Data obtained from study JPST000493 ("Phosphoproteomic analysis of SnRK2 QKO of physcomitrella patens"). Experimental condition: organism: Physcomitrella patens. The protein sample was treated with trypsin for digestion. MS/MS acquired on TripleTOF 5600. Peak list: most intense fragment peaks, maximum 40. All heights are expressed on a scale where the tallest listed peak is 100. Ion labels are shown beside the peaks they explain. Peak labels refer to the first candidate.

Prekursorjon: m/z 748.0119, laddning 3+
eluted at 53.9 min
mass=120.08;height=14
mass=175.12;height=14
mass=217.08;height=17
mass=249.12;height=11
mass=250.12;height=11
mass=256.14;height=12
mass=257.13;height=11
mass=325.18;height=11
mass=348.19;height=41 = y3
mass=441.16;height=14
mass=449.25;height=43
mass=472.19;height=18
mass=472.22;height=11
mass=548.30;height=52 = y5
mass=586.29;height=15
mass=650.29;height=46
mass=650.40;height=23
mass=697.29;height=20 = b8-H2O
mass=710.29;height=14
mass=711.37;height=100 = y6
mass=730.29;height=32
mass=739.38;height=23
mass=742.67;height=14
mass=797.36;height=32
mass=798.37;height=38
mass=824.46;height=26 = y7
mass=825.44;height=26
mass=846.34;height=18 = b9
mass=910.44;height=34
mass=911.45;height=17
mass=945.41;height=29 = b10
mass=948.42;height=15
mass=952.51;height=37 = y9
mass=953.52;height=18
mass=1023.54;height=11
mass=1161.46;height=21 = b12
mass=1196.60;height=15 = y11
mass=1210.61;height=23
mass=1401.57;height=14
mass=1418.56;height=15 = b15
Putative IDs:
#1 GTGPDSAEMVTDEGAIYVTSNK | fairly confident
Mods: none | Elemental formula: C93H148N24O38S | Calculated monoisotopic mass: 2241.0107 Da | Mass error: +1.4 ppm | Explained intensity: 39% | Cleavages seen: 9 of 21